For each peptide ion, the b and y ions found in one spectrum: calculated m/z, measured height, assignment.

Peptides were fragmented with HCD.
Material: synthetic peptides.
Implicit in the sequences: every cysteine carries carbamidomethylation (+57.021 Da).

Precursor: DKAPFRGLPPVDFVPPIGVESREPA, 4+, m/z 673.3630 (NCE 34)
187.108 90 y2
244.129 40 b2
315.166 50 b3
443.251 20 b8++
472.251 20 y4
491.777 40 b9++
527.780 100 y10++
540.303 30 b10++
559.283 110 y5
576.306 999 y11++
589.838 50 b11++
647.351 280 b12++
688.326 100 y6
720.885 250 b13++
770.420 170 b14++
772.410 10 b7
787.394 30 y7
818.946 10 b15++
844.416 160 y8
885.494 50 b8
957.500 40 y9
1054.553 80 y10
1151.605 50 y11

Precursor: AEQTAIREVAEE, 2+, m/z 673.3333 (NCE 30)
148.060 460 y1
201.087 999 b2
277.103 280 y2
329.146 430 b3
348.140 180 y3
430.193 140 b4
499.767 220 b9++
732.352 380 y6
845.436 450 y7
899.458 330 b8
916.473 579 y8
998.527 759 b9
1017.521 959 y9
1069.564 729 b10
1145.580 250 y10
1198.606 330 b11

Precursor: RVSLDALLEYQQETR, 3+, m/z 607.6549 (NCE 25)
175.119 90 y1
267.138 20 y4++
276.167 170 y2
321.682 70 b6++
331.167 60 y5++
378.224 270 b7++
405.209 180 y3
412.698 270 y6++
434.766 300 b8++
477.220 70 y7++
499.287 180 b9++
533.268 420 y4
533.762 180 y8++
571.320 100 b5
580.819 50 b10++
590.304 30 y9++
642.357 539 b6
644.848 20 b11++
661.326 390 y5
708.878 20 b12++
755.441 999 b7
773.399 20 b13++
824.390 529 y6
868.525 260 b8
953.432 430 y7
997.568 320 b9
1066.516 120 y8
1160.631 30 b10
1288.690 20 b11

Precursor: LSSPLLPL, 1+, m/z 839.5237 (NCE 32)
201.123 30 b2
229.155 999 y2
288.155 70 b3
342.239 290 y3
385.208 440 b4
455.323 40 y4
498.292 549 b5
552.376 80 y5
611.376 150 b6

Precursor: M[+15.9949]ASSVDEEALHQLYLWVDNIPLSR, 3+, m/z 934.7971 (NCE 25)
175.119 80 y1
219.080 639 b2
262.151 40 y2
306.112 160 b3
393.144 27 b4
472.288 959 y4
492.212 93 b5
550.298 133 y9++
585.372 93 y5
607.239 27 b6
657.785 240 b12++
699.415 293 y6
714.327 386 b13++
795.859 386 b14++
814.442 813 y7
852.401 360 b15++
877.473 160 y14++
913.510 999 y8
945.441 293 b16++
969.533 67 y16++
994.975 173 b17++
1034.055 80 y17++
1098.576 146 y18++
1099.589 826 y9
1109.510 120 b19++
1156.089 426 y19++
1166.052 266 b20++
1205.624 213 y20++
1212.674 400 y10
1249.140 440 y21++
1292.656 773 y22++
1328.174 80 y23++
1375.737 226 y11
1427.647 93 b13
1488.821 40 y12
1590.710 93 b14
1616.880 27 y13
1703.795 133 b15
1753.938 40 y14

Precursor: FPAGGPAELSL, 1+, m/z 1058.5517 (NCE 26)
245.128 40 b2
316.166 20 b3
373.187 20 b4
430.208 90 b5
527.261 40 b6
598.298 240 b7
629.350 360 y6
686.372 150 y7
727.341 799 b8
743.393 250 y8
814.430 100 y9
840.425 999 b9
911.483 280 y10
927.457 410 b10